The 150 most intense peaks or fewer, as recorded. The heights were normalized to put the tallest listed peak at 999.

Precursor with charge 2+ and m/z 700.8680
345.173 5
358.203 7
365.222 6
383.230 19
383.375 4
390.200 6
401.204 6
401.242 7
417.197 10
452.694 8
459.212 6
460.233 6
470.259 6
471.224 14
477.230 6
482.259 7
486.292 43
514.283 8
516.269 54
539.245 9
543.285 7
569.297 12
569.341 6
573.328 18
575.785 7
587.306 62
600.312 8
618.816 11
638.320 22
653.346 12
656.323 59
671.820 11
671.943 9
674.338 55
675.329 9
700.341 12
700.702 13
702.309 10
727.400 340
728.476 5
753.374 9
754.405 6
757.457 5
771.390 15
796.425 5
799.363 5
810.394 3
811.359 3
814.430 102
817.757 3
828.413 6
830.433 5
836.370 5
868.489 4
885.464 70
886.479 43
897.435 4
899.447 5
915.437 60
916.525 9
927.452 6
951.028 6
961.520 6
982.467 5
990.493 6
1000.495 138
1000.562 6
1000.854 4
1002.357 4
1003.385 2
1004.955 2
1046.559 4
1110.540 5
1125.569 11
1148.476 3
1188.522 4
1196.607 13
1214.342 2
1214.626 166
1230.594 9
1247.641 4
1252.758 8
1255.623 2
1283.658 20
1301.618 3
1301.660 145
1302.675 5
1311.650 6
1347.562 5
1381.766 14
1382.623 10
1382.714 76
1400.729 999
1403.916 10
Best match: VSK[hydroxyisobutyryl]DASPGSPLEK
Confidence: probable, 90%
Also possible: none in contention
PTMs: hydroxyisobutyrylation on K3
Chemical formula: C60H101N15O23
Monoisotopic mass: 1399.7195 Da
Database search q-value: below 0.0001
Protein match: Hydroxymethylglutaryl-CoA synthase, mitochondrial (Hmgcs2, P54869)
Organism: Mus musculus
Neutral mass: 1399.721 Da
Order not fixed by the main ion series: P10-L11, E12-K13
Annotated peaks:
  383.230 b3-H2O+
  401.204 int(K[hydroxyisobutyryl]DA)
  401.242 b3+
  417.197 int(SK[hydroxyisobutyryl]D)
  486.292 y4+
  516.269 b4+
  569.297 b5-H2O+
  573.328 y5+
  587.306 b5+
  618.816 b12-H2O++
  656.323 b6-H2O+
  674.338 b6+
  727.400 y7+
  753.374 b7-H2O+
  771.390 b7+
  796.425 y8-H2O+
  810.394 b8-H2O+
  814.430 y8+
  828.413 b8+
  885.464 y9+
  897.435 b9-H2O+
  915.437 b9+
  1000.495 y10+
  1125.569 b11+
  1196.607 y11-H2O+
  1214.626 y11+
  1283.658 y12-H2O+
  1301.660 y12+
  1400.729 prec+

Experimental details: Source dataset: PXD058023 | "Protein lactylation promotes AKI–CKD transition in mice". The sample comes from Mus musculus. Experimental condition: material: kidney. Digestion protease: trypsin. These spectra were measured on timsTOF Pro. Where isotope peaks gave a fragment's charge, it was converted to its singly charged m/z.